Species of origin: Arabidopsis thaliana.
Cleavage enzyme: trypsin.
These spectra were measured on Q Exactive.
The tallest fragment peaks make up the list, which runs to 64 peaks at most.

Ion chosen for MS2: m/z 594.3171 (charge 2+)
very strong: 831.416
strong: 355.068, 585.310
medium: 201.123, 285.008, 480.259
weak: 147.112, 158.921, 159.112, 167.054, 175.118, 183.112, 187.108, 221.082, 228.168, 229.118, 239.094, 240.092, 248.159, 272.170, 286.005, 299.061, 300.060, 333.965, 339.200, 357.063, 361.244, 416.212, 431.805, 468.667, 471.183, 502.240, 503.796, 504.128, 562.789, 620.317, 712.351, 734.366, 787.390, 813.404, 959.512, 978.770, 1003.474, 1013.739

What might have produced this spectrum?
{"EVKPNSGDLTK": 0.99}

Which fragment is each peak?
y1 (147.112), a2 (201.123), int(VK) (228.168), b2 (229.118), y2 (248.159), b3-H2O (339.200), y3 (361.244), y8²⁺ (416.212), int(PNSGD) (471.183), y9²⁺ (480.259), prec-H2O²⁺ (585.310), y6 (620.317), b7 (712.351), y7 (734.366), y8-H2O (813.404), y8 (831.416), y9 (959.512)